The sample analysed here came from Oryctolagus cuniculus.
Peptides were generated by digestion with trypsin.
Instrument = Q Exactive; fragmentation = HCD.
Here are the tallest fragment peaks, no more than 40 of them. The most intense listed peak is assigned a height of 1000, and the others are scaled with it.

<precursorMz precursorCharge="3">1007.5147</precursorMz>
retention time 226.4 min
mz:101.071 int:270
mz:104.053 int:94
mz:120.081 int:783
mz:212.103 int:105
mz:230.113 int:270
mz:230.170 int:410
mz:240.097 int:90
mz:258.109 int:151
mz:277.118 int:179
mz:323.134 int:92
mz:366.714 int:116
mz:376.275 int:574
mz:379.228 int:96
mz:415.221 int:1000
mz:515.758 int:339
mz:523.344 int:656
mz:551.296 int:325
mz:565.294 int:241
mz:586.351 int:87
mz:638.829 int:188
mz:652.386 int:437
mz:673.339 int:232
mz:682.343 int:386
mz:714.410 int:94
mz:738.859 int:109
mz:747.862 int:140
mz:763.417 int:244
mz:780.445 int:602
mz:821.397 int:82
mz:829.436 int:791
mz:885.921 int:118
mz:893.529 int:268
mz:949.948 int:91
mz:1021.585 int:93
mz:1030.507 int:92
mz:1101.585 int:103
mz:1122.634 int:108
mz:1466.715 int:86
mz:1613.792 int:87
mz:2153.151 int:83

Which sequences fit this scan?
(+229.16)-RAEGAN(+0.98)SNVFSMFEQTQIQEFK(+229.16)
P(correct): 99%
Other contenders: none

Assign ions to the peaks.
b6(2+) = 415.221; b6 = 829.436; imm F = 120.081; y2 = 523.344; y4 = 780.445; y1 = 376.275; y3 = 652.386; intact tag = 230.170; b11(2+) = 682.343; b8(2+) = 515.758; imm Q = 101.071; internal QT = 230.113; y5 = 893.529; y4-NH3 = 763.417; b9(2+) = 565.294; b11-H2O(2+) = 673.339; b10(2+) = 638.829; internal FE = 277.118; internal EQ = 258.109; b12(2+) = 747.862; b14(2+) = 885.921; b12-H2O(2+) = 738.859; y7 = 1122.634; internal QT-H2O = 212.103; imm M = 104.053; b5 = 714.410; y6 = 1021.585; b8 = 1030.507; b15(2+) = 949.948; internal EQ-H2O = 240.097; b3 = 586.351; b13(2+) = 821.397